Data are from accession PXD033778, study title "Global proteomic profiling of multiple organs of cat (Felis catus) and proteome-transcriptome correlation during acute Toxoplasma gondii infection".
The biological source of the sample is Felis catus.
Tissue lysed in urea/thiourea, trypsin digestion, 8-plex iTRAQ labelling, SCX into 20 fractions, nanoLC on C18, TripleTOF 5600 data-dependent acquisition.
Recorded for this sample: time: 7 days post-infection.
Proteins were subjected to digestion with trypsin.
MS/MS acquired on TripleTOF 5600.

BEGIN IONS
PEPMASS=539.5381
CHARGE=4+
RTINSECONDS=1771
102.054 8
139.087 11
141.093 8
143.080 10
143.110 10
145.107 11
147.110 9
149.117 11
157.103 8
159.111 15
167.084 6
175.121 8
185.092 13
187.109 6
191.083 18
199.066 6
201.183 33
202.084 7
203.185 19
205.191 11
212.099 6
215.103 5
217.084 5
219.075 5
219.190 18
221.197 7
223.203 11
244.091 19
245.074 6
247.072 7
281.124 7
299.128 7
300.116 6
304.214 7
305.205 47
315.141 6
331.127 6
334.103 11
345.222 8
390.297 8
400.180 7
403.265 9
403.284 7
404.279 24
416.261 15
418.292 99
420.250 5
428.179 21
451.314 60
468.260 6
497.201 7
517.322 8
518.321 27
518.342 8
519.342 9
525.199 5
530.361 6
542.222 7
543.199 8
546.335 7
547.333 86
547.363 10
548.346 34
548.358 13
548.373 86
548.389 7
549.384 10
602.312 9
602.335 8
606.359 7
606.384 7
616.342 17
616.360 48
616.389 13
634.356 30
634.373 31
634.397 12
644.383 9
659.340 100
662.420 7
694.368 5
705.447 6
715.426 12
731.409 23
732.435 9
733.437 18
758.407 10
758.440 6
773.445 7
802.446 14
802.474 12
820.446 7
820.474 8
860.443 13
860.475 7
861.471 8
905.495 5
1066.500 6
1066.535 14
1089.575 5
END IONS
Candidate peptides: {"(itraq8)-LESVSMDPSNENPK(itraq8)": "90%"}
PTMs: an iTRAQ 8-plex tag on the N-terminus and an iTRAQ 8-plex tag on K14; Calculated mass: 2154.1088 Da; Precursor mass error: +6.7 ppm; Share of listed intensity explained: 38%; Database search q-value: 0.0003; Protein match: RNA helicase (DNAI3, A0ABI7X8E1); Protein positions: 556-569; Species: Felis catus; Neutral mass: 2154.123 Da; Residues whose order the peaks leave open: M6-D7, P8-S9, N10-E11
Matched peaks:
102.054,Imm-E
300.116,internal-DPS
334.103,internal-SMD
390.297,a1
418.292,b1
428.179,internal-PSNE
451.314,y1
519.342,a2
530.361,y2-H2O
542.222,internal-PSNEN
547.333,b2
548.373,y2
606.384,a3
616.360,b3-H2O
634.373,b3
662.420,y3
715.426,b4-H2O
733.437,b4
773.445,y4-H2O
802.474,b5-H2O
820.474,b5
905.495,y5
1066.535,b7
1089.575,y7